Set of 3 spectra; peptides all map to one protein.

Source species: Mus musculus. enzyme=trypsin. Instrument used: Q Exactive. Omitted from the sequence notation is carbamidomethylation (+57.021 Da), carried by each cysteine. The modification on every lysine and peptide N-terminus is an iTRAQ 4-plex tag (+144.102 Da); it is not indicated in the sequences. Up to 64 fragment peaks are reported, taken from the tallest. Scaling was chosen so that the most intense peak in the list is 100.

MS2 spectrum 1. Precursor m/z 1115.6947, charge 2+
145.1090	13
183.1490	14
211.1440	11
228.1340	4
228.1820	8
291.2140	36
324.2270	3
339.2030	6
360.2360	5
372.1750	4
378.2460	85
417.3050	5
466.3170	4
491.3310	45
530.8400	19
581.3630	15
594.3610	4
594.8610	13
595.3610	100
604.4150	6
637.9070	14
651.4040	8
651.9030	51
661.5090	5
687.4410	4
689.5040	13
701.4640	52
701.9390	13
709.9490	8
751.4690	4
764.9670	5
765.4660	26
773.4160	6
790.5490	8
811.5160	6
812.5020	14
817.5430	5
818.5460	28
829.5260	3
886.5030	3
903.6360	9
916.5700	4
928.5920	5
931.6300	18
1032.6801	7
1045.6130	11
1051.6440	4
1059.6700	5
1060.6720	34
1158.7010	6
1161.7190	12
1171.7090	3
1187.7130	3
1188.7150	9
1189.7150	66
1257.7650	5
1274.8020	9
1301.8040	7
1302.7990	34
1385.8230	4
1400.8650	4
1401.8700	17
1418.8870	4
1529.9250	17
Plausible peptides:
1) KKELEEIVQPIISK (99%)
Peak assignments: 145.1090 is whole tag, 183.1490 is int(PI-CO), 211.1440 is int(PI), 228.1340 is int(VQ), 291.2140 is y1, 324.2270 is int(PII), 339.2030 is int(QPI), 360.2360 is y2-H2O, 372.1750 is int(ELE), 378.2460 is y2, 417.3050 is b1, 491.3310 is y3, 604.4150 is y4, 651.9030 is b7(2+), 661.5090 is a2, 689.5040 is b2, 701.4640 is y5, 765.4660 is b9(2+), 790.5490 is a3, 811.5160 is y6-H2O, 812.5020 is y6-NH3, 818.5460 is b3, 829.5260 is y6, 903.6360 is a4, 928.5920 is y7, 931.6300 is b4, 1032.6801 is a5, 1060.6720 is b5, 1161.7190 is a6, 1171.7090 is b6-H2O, 1189.7150 is b6, 1274.8020 is a7, 1302.7990 is b7, 1401.8700 is b8, 1529.9250 is b9

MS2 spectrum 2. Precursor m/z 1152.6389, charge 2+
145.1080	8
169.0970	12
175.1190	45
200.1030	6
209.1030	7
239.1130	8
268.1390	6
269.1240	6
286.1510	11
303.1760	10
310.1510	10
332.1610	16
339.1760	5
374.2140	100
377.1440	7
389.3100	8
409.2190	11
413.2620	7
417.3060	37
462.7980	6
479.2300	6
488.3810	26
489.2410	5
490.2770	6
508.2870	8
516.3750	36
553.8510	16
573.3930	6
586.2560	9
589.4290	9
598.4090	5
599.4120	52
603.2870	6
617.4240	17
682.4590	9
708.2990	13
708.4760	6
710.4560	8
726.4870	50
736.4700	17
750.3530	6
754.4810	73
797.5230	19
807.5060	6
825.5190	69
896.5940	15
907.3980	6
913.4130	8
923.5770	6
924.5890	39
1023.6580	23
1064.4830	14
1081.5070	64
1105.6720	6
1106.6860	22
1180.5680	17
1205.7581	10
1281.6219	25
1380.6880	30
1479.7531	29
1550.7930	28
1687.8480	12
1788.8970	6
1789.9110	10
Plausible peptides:
1) KVTHAVVTVPAYFNDAQR (99%)
Peak assignments: 145.1080 is whole tag, 169.0970 is int(PA), 175.1190 is y1, 200.1030 is int(AQ), 209.1030 is int(HA), 239.1130 is int(TH), 286.1510 is y2-NH3, 303.1760 is y2, 310.1510 is int(THA), 332.1610 is int(PAY), 374.2140 is y3, 377.1440 is int(FND), 389.3100 is a1, 409.2190 is int(VTHA), 417.3060 is b1, 479.2300 is int(PAYF), 488.3810 is a2, 489.2410 is y4, 516.3750 is b2, 586.2560 is y5-NH3, 589.4290 is a3, 599.4120 is b3-H2O, 603.2870 is y5, 617.4240 is b3, 708.2990 is int(PAYFND), 726.4870 is a4, 736.4700 is b4-H2O, 750.3530 is y6, 754.4810 is b4, 797.5230 is a5, 807.5060 is b5-H2O, 825.5190 is b5, 896.5940 is a6, 913.4130 is y7, 924.5890 is b6, 1023.6580 is b7, 1064.4830 is y9-NH3, 1081.5070 is y9, 1106.6860 is b8-H2O, 1180.5680 is y10, 1205.7581 is b9-H2O, 1281.6219 is y11, 1380.6880 is y12, 1479.7531 is y13, 1550.7930 is y14, 1687.8480 is y15, 1788.8970 is y16, 1789.9110 is y16 M+1

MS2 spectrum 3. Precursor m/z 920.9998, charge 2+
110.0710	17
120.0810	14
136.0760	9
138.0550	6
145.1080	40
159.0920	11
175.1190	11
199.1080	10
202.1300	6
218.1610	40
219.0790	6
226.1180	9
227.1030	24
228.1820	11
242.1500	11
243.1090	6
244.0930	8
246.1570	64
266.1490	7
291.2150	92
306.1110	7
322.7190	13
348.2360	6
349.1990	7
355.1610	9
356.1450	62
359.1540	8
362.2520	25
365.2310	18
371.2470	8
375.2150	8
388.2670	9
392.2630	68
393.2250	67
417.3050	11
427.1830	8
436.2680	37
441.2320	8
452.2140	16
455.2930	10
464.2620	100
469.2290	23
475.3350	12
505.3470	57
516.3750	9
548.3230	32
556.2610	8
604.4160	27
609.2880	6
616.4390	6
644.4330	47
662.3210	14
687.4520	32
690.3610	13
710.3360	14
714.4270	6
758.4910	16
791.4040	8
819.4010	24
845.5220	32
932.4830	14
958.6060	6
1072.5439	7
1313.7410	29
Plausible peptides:
1) TFAPEEISAM(ox)VLTK (99%)
Peak assignments: 120.0810 is imm. F, 145.1080 is whole tag, 199.1080 is int(PE-CO), 218.1610 is a1, 219.0790 is int(AM(ox)), 227.1030 is int(PE), 246.1570 is b1, 291.2150 is y1, 306.1110 is int(SAM(ox)), 356.1450 is int(PEE), 365.2310 is a2, 375.2150 is b2-H2O, 392.2630 is y2, 393.2250 is b2, 427.1830 is int(APEE), 436.2680 is a3, 464.2620 is b3, 469.2290 is int(PEEI), 505.3470 is y3, 556.2610 is int(PEEIS), 604.4160 is y4, 687.4520 is y5-CH4SO, 690.3610 is b5, 758.4910 is y6-CH4SO, 791.4040 is a6, 819.4010 is b6, 845.5220 is y7-CH4SO, 932.4830 is b7, 958.6060 is y8-CH4SO, 1072.5439 is b9-H2O, 1313.7410 is y11-CH4SO

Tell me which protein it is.
Endoplasmic reticulum chaperone BiP (Hspa5, P20029).

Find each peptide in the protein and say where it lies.
TFAPEEISAMVLTK (140-153), KVTHAVVTVPAYFNDAQR (165-182), KKELEEIVQPIISK (621-634).

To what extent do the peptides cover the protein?
Covered residues: 46/655 (7%).